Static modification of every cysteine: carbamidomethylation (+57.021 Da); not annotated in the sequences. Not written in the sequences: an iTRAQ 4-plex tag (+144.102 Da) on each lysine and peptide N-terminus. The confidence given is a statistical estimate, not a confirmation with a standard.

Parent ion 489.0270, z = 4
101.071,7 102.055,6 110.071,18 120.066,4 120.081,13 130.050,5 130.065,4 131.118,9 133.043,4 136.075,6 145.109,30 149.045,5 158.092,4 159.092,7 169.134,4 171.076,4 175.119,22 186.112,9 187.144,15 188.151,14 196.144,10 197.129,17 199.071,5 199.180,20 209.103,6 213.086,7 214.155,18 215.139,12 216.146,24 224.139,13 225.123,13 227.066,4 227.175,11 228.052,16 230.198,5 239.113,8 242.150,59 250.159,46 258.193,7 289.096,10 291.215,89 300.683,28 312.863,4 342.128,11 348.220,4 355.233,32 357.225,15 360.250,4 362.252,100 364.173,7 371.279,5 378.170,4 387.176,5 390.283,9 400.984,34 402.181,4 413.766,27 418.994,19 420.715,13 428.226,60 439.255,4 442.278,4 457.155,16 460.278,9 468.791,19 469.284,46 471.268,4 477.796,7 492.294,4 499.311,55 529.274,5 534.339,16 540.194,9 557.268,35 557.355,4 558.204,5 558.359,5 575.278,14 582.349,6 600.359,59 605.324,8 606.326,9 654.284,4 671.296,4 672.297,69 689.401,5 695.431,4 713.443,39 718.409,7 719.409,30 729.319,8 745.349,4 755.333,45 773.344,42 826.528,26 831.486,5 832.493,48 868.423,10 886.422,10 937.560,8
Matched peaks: 101.071 = Q immonium, 102.055 = E immonium, 110.071 = H immonium, 145.109 = whole tag, 187.144 = TL-CO internal, 188.151 = a1, 197.129 = TL-H2O internal, 199.180 = LI-CO internal, 209.103 = HA internal, 213.086 = PD internal, 214.155 = IQ-CO internal, 215.139 = TL internal, 216.146 = b1, 227.175 = LI internal, 239.113 = TH internal, 242.150 = IQ internal, 250.159 = y3 2+, 291.215 = y1, 300.683 = y4 2+, 342.128 = PDE internal, 348.220 = y5-H2O 2+, 355.233 = LIQ internal, 357.225 = y5 2+, 362.252 = y2, 413.766 = y6 2+, 428.226 = b3, 457.155 = PDED internal, 468.791 = y7-H2O 2+, 469.284 = y7-NH3 2+, 477.796 = y7 2+, 499.311 = y3, 529.274 = a4, 534.339 = y8 2+, 557.268 = b4, 558.204 = PDEDT internal, 582.349 = y4-H2O, 600.359 = y4, 654.284 = b5-H2O, 672.297 = b5, 695.431 = y5-H2O, 713.443 = y5, 745.349 = a6, 755.333 = b6-H2O, 773.344 = b6, 826.528 = y6, 868.423 = b7-H2O, 886.422 = b7, 937.560 = y7-NH3
Sequence: APDEDTLIQLLTHAK
Conf.: confident
Elemental formula: C81[13C]6H145N21[15N]2O27
Share of listed intensity explained: 72%
Cleavages seen: 13 of 14
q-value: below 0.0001
Protein's organism: Mus musculus
Precursor neutral mass: 1952.079 Da

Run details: Sampled organism(s): Mus musculus. Sample details: material: sperm; itraq mix: Cmtm4 knockout and wild type. Peptides were generated by digestion with trypsin. Mass spectrometer used: Q Exactive.